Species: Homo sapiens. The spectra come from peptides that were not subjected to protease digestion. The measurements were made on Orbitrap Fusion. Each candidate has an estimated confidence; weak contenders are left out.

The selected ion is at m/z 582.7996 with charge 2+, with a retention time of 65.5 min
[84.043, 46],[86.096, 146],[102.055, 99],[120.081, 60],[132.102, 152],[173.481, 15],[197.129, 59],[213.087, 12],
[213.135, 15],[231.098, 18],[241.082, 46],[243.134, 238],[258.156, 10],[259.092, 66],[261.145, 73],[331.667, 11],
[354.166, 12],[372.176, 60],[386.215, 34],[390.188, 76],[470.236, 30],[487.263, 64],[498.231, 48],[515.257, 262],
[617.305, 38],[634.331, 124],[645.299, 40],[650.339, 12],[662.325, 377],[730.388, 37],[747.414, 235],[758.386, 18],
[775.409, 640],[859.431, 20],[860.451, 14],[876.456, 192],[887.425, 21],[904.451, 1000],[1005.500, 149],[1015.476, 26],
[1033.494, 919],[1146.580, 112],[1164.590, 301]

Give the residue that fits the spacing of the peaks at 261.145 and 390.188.
Gap 129.043: glutamate (E), residue mass 129.043.

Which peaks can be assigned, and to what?
84.043	imm. E-H2O
86.096	imm. L/I
102.055	imm. E
120.081	imm. F
132.102	y1+
231.098	EE-CO internal
241.082	EE-H2O internal
243.134	y2-H2O+
258.156	b2+
259.092	EE internal
261.145	y2+
331.667	b5++
372.176	y3-H2O+
386.215	b3+
390.188	y3+
487.263	a4+
498.231	b4-NH3+
515.257	b4+
634.331	a5+
645.299	b5-NH3+
650.339	y5+
662.325	b5+
747.414	a6+
758.386	b6-NH3+
775.409	b6+
876.456	a7+
887.425	b7-NH3+
904.451	b7+
1005.500	a8+
1015.476	b8-H2O+
1033.494	b8+
1164.590	prec+

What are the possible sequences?
RTQEFIEEL
Certainty: 99%
Lower-ranked matches: none in contention

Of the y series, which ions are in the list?
y1, y2, y3 and y5.

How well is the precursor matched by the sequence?
Theoretical m/z 582.7984; mass error +2.1 ppm.

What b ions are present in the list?
b2, b3, b4, b5, b6, b7 and b8.

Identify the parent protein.
Vacuolar protein sorting-associated protein 52 homolog (VPS52, Q8N1B4), residues 596 to 604.